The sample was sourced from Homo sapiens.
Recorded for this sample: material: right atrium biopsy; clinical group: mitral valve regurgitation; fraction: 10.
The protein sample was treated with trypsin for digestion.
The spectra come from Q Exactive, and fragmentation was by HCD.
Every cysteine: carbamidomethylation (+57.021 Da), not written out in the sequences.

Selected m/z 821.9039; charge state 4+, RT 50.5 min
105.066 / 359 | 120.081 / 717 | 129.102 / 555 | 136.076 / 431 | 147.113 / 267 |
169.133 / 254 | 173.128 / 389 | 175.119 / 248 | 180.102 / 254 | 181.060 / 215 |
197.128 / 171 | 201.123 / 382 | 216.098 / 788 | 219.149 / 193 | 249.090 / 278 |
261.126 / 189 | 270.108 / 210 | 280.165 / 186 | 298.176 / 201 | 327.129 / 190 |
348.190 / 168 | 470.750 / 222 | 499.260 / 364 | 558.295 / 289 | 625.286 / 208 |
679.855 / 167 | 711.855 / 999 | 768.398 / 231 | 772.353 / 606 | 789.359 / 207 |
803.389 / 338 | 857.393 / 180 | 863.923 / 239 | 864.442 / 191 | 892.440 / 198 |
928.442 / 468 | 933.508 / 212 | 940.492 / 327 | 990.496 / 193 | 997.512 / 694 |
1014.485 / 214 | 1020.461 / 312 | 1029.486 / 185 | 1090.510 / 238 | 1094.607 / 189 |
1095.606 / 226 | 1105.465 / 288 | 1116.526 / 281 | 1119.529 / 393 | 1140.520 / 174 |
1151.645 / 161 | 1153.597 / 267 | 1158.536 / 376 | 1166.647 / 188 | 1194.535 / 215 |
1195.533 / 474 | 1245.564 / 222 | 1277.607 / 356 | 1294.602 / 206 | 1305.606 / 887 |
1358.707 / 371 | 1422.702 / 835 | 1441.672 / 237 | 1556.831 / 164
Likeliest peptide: SQAEDVRVEGSFPVTM(ox)LPGDGVGPELM(ox)HAVK
Confidence: 90%
Mods: oxidation on M16 and oxidation on M27; Molecular formula: C141H226N38O48S2; Calculated monoisotopic mass: 3283.5853 Da; Matched intensity: 58%; Organism: Homo sapiens; Neutral mass: 3283.586 Da; Order not shown by the fragments: S1-Q2, A3-E9, G10-S11, P13-V14, T15-M16, P18-D20, G21-V22, P24-V30
Labelled peaks:
147.113  y1
940.492  y8
470.750  y8^2
997.512  y9
499.260  y9^2
1153.597  y11
1422.702  y14
711.855  y14^2
768.398  y15^2
892.440  y17^2
990.496  y19^2
216.098  b2
1014.485  b9
1158.536  b11
1305.606  b12
129.102  y1-H2O
1358.707  y14-CH4SO
679.855  y14-CH4SO^2
270.108  b3-NH3
1140.520  b11-H2O
1277.607  a12
169.133  int. PV-CO
173.128  int. VT-CO
197.128  int. PV
201.123  int. VT
249.090  int. TM(ox)
261.126  int. M(ox)L
280.165  int. PVT-H2O
298.176  int. PVT
327.129  int. PGDG
558.295  int. PVTM(ox)L
120.081  imm. F